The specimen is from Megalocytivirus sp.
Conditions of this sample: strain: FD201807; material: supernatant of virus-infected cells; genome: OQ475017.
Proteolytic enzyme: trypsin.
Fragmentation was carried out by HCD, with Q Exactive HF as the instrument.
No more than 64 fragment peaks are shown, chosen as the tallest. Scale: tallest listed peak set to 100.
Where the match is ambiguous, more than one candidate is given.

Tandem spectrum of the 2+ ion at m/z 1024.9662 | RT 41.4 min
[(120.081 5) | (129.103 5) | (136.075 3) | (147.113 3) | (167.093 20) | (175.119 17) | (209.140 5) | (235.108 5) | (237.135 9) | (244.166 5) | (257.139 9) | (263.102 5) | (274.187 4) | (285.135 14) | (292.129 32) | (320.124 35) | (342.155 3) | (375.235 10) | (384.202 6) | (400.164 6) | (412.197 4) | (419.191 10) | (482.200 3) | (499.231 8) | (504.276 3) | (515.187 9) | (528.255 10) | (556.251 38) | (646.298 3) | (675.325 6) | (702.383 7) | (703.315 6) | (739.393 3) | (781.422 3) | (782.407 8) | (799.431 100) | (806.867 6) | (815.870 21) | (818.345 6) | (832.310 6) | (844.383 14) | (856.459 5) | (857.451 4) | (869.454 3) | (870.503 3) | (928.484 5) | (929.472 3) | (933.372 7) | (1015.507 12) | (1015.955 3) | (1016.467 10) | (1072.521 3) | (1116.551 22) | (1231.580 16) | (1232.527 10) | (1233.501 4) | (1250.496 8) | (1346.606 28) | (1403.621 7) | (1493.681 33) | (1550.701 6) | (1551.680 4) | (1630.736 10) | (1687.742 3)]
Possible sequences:
1. [Carbamidomethyl]-DFVHFDDTSEPPTETVR, probability 0.60
2. D[Carbamidomethyl]FVHFDDTSEPPTETVR, probability 0.10
Too few site-determining ions to place the modification firmly.
Observed mass: 2047.918 Da
Peak labels for the leading candidate:
F immonium 120.081
y1 175.119
int VH-CO 209.140
int FD-CO 235.108
int VH 237.135
int HF-CO 257.139
int FD 263.102
y2 274.187
int HF 285.135
a2 292.129
b2 320.124
y3 375.235
int FVH 384.202
int HFD 400.164
b3 419.191
int VHFD 499.231
y4 504.276
int HFDD 515.187
a4 528.255
b4 556.251
a5 675.325
y6 702.383
b5 703.315
y7-H2O 781.422
y7-NH3 782.407
y7 799.431
y14-H2O^2+ 806.867
y14^2+ 815.870
b6 818.345
b7 933.372
y9 1015.507
precursor-H2O^2+ 1015.955
y10 1116.551
y11 1231.580
b10 1250.496
y12 1346.606
y13 1493.681
y14 1630.736